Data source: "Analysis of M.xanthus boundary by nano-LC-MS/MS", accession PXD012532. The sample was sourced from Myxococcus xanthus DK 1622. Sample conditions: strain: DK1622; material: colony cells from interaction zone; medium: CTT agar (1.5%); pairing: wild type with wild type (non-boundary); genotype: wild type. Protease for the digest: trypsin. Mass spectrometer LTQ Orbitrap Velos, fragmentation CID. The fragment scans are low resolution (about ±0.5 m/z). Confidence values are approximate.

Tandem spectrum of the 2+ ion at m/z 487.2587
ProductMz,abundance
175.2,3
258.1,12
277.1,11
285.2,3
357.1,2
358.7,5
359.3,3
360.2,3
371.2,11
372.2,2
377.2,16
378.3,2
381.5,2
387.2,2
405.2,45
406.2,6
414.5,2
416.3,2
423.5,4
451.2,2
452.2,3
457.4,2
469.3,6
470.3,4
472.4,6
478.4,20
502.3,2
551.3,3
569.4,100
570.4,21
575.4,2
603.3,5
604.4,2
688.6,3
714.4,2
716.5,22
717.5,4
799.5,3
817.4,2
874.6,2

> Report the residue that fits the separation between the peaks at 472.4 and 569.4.
It works out to 97.0, which fits proline (P) (residue mass 97.1).

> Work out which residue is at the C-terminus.
That is arginine (R).

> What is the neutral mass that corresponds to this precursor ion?
From (m/z − 1.00728) × 2 we get 972.503 Da.

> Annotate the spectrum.
ion	m/z
y1 +R	175.2
y3 +PV	371.2
y4 +T	472.4
y5 +P	569.4
y5^2	285.2
y6 +F	716.5
y7^2 +E	423.5
b3 +AGE	258.1
b4 +F	405.2
b5 +P	502.3
b6 +T	603.3
b8 +PV	799.5
y5-18	551.3
b4-18	387.2
a4	377.2
a6	575.4
precursor-18^2	478.4
y3 M+1	372.2
b4 M+1	406.2
y5 M+1	570.4
b6 M+1	604.4
y6 M+1	717.5

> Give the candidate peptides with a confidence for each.
AGEFPTPVR
P(correct): 0.99